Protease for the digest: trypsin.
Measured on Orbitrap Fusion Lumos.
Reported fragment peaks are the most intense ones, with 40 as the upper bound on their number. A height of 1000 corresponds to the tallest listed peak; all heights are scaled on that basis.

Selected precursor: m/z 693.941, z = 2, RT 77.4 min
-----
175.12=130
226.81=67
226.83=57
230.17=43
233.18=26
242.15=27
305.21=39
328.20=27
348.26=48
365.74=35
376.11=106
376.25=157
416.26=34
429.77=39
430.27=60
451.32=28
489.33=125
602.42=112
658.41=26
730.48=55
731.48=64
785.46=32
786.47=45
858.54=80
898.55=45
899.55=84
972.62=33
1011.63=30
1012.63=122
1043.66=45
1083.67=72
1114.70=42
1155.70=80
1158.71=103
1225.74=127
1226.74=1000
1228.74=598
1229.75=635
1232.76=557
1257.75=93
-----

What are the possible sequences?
{"(+304.21)-AILQQIAAVR": "99%"}

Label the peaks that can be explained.
y1 at 175.12 | y4 at 416.26 | y7 at 785.46 | y8 at 898.55 | y9 at 1011.63 | b1 at 376.25 | b2 at 489.33 | b3 at 602.42 | b4 at 730.48 | b5 at 858.54 | y3-NH3 at 328.20 | a1 at 348.26 | cleaved tag at 305.21